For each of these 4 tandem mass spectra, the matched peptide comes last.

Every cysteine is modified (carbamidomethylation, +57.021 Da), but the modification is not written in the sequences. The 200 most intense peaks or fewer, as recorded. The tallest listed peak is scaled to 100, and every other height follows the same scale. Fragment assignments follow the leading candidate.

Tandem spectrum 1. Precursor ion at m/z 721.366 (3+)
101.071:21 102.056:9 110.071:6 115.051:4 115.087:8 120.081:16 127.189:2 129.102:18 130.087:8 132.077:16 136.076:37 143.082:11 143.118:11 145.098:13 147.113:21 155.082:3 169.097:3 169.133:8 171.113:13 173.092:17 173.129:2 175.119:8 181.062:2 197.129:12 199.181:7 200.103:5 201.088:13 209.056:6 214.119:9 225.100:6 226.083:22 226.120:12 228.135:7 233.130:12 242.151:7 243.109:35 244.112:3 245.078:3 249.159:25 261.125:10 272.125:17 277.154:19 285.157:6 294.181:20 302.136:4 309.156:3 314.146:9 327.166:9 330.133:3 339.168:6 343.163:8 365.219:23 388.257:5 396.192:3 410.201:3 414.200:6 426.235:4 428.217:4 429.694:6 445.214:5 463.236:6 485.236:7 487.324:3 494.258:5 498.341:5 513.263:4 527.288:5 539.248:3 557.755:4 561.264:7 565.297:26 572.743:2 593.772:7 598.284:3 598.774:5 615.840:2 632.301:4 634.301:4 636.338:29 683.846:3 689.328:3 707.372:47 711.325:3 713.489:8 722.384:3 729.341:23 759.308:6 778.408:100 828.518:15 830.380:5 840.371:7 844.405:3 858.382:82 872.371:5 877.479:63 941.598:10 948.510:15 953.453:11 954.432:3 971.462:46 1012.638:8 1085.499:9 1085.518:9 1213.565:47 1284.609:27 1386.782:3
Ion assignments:
  147.113 y1+ +K
  294.181 y2+ +F
  365.219 y3+ +A
  494.258 y4+ +E
  565.297 y5+ +A
  636.338 y6+ +A
  707.372 y7+ +A
  778.408 y8+ +A
  877.479 y9+ +V
  948.510 y10+ +A
  197.129 b2+ +VP
  426.235 b4+ +QT
  527.288 b5+ +T
  729.341 b7+ +SD
  858.382 b8+ +E
  971.462 b9+ +I
  1085.518 b10+ +N
  1213.565 b11+ +Q
  1284.609 b12+ +A
  129.102 y1-H2O+
  130.087 y1-NH3+
  277.154 y2-NH3+
  711.325 b7-H2O+
  840.371 b8-H2O+
  953.453 b9-H2O+
  954.432 b9-NH3+
  169.133 a2+
  115.087 internal-AA-CO
  143.082 internal-AA
  143.118 internal-AV-CO
  171.113 internal-AV
  173.092 internal-AE-CO
  200.103 internal-QA
  201.088 internal-AE
  214.119 internal-AAA
  226.120 internal-PQ
  228.135 internal-IN
  242.151 internal-AVA
  243.109 internal-NQ
  245.078 internal-DE
  272.125 internal-AAE
  285.157 internal-AAAA
  309.156 internal-PQT-H2O
  314.146 internal-NQA
  327.166 internal-PQT
  343.163 internal-AAAE
  428.217 internal-PQTT
  485.236 internal-EINQ
  101.071 immonium Q
  102.056 immonium E
  120.081 immonium F
  244.112 internal-NQ isotope
Match: VPQTTSDEINQAVAAAAEAFK via the M+1 peak
Certainty: 98%

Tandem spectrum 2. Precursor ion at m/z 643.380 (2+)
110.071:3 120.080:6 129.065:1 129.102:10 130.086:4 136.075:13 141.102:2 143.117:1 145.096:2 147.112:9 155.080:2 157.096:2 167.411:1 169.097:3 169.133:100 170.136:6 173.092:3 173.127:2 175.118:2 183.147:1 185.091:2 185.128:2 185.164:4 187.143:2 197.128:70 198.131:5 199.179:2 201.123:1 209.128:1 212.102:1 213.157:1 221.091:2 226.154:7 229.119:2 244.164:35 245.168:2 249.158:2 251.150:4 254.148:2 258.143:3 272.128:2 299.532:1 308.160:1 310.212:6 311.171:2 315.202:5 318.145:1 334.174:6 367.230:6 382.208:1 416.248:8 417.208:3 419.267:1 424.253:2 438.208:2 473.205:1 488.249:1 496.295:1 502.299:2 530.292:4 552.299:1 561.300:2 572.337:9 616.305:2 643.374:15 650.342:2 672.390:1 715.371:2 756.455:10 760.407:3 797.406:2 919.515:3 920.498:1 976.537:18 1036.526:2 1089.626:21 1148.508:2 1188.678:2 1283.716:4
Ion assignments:
  147.112 y1+ +K
  244.164 y2+ +P
  315.202 y3+ +A
  416.248 y4+ +T
  572.337 y6+ +GV
  756.455 y8+ +IA
  919.515 y9+ +Y
  976.537 y10+ +G
  1089.626 y11+ +I
  1188.678 y12+ +V
  197.128 b2+ +PV
  310.212 b3+ +I
  367.230 b4+ +G
  530.292 b5+ +Y
  129.102 y1-H2O+
  130.086 y1-NH3+
  226.154 y2-H2O+
  169.133 a2+
  502.299 a5+
  643.374 precursor++
  129.065 internal-AG
  141.102 internal-AP-CO
  145.096 internal-TA-CO
  155.080 internal-TA-H2O
  157.096 internal-GV
  169.097 internal-AP
  173.092 internal-TA
  173.127 internal-VT-CO
  185.128 internal-IA
  185.164 internal-VI-CO
  201.123 internal-VT
  213.157 internal-VI
  221.091 internal-GY
  258.143 internal-GVT
  334.174 internal-IGY
  136.075 immonium Y
  170.136 a2+ isotope
  198.131 b2+ isotope
  245.168 y2+ isotope
Match: PVIGYIAGVTAPK
Certainty: 99%

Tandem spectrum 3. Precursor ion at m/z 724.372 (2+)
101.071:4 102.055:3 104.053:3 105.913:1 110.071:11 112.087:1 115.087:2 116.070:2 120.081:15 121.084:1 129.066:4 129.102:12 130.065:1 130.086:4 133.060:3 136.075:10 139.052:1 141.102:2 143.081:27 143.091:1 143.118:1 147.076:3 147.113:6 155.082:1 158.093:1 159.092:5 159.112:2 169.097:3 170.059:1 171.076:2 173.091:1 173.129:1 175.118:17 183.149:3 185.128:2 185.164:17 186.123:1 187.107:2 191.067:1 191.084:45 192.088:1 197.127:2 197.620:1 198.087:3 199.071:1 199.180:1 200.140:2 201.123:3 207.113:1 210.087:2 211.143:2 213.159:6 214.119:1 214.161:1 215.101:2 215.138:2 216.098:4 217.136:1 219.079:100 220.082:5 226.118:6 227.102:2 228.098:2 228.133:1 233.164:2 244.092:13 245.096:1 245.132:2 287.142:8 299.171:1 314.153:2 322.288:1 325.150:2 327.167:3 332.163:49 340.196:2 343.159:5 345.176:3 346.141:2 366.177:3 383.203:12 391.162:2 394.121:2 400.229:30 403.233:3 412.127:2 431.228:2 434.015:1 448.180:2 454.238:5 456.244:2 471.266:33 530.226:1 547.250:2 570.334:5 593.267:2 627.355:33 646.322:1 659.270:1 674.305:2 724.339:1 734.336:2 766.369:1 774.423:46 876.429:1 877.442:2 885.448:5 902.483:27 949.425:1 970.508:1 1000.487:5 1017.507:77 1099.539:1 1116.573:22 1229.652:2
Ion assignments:
  175.118 y1+ +R
  400.229 y3+ +PQ
  471.266 y4+ +A
  570.334 y5+ +V
  627.355 y6+ +G
  774.423 y7+ +F
  902.483 y8+ +Q
  1017.507 y9+ +N[Deamidated]
  1116.573 y10+ +V
  1229.652 y11+ +L
  219.079 b2+ +SM
  332.163 b3+ +L
  431.228 b4+ +V
  158.093 y1-NH3+
  383.203 y3-NH3+
  454.238 y4-NH3+
  885.448 y8-NH3+
  1000.487 y9-NH3+
  1099.539 y10-NH3+
  314.153 b3-H2O+
  191.084 a2+
  403.233 a4+
  141.102 internal-AP-CO
  169.097 internal-AP
  185.164 internal-LV-CO
  187.107 internal-VN[Deamidated]-CO
  213.159 internal-LV
  215.101 internal-VN[Deamidated]
  216.098 internal-N[Deamidated]Q-CO
  217.136 internal-ML-CO
  226.118 internal-PQ
  228.133 internal-GVA
  244.092 internal-N[Deamidated]Q
  245.132 internal-ML
  343.159 internal-VN[Deamidated]Q
  391.162 internal-N[Deamidated]QF
  448.180 internal-N[Deamidated]QFG
  456.244 internal-LVN[Deamidated]Q
  101.071 immonium Q
  104.053 immonium M
  112.087 immonium R-NH3
  120.081 immonium F
  121.084 immonium F isotope
  192.088 a2+ isotope
  214.161 internal-LV isotope
  220.082 b2+ isotope
  245.096 internal-N[Deamidated]Q isotope
Match: SMLVN[Deamidated]QFGVAPQR
Certainty: 99%

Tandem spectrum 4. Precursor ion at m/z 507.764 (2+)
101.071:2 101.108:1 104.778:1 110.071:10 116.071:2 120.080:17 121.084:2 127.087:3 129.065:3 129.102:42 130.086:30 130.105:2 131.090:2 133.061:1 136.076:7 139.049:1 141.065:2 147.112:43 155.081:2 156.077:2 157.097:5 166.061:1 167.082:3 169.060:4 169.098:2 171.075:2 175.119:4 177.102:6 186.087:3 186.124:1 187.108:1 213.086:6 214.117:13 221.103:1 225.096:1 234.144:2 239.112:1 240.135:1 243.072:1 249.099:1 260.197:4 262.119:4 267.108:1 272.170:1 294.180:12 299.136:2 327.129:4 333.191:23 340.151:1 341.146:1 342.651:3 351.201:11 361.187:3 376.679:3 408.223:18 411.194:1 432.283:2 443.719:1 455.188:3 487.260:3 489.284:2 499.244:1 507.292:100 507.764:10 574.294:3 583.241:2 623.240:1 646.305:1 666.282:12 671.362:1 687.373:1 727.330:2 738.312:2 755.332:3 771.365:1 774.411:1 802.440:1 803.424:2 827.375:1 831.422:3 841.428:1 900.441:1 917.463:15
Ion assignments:
  147.112 y1+ +K
  260.197 y2+ +I
  432.283 y4+ +TA
  802.440 y7+ +NQQ
  917.463 y8+ +N[Deamidated]
  213.086 b2+ +PN[Deamidated]
  327.129 b3+ +N
  455.188 b4+ +Q
  583.241 b5+ +Q
  755.332 b7+ +TA
  129.102 y1-H2O+
  130.086 y1-NH3+
  671.362 y6-NH3+
  900.441 y8-NH3+
  666.282 b6-H2O+
  738.312 b7-NH3+
  299.136 a3+
  727.330 a7+
  499.244 precursor-NH3++
  507.764 precursor++
  101.071 immonium Q
  101.108 immonium K
  130.105 y1-H2O+ isotope
  131.090 y1-NH3+ isotope
Match: PN[Deamidated]NQQTAIK
Certainty: 98%

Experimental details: Proteins were digested with trypsin. The mass spectrometer used for acquisition was Q Exactive. These are deconvoluted peaks, so an ion of higher charge, the precursor included, can appear at its 1+ m/z.